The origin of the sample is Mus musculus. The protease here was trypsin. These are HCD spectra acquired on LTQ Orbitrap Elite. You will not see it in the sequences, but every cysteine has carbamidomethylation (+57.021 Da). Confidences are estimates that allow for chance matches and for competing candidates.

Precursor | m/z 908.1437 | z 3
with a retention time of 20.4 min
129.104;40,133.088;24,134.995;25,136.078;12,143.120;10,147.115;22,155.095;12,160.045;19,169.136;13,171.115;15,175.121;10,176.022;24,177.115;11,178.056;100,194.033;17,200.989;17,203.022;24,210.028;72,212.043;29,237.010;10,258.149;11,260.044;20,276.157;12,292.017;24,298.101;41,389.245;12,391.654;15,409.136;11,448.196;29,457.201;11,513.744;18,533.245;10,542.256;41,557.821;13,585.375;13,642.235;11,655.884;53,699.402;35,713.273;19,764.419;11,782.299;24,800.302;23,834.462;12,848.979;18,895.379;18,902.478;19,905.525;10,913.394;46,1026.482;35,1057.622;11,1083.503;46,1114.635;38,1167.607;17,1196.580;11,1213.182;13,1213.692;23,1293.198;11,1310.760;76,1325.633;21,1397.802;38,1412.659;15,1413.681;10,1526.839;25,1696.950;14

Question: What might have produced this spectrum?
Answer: {"HCESQASLLGLESPVGTQSRPVLEK": 0.90}

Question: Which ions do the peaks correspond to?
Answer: 129.104 (y1-H2O), 143.120 (internal LG-CO), 147.115 (y1), 171.115 (internal LG), 258.149 (y2-H2O), 276.157 (y2), 298.101 (b2), 389.245 (y3), 391.654 (b7-H2O^2+), 409.136 (b3-H2O), 448.196 (b8-H2O^2+), 457.201 (b8^2+), 513.744 (b9^2+), 533.245 (b10-H2O^2+), 542.256 (b10^2+), 557.821 (y10^2+), 642.235 (b5), 655.884 (y12^2+), 699.402 (y13^2+), 713.273 (b6), 782.299 (b7-H2O), 800.302 (b7), 848.979 (y16^2+), 895.379 (b8-H2O), 905.525 (y17^2+), 913.394 (b8), 1026.482 (b9), 1057.622 (y9), 1083.503 (b10), 1114.635 (y10), 1196.580 (b11), 1310.760 (y12), 1325.633 (b12), 1397.802 (y13), 1412.659 (b13), 1526.839 (y14), 1696.950 (y16)

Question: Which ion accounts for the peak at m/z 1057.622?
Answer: The signal at m/z 1057.622 corresponds to y9, namely the last 9 residues (TQSRPVLEK), charge 1+.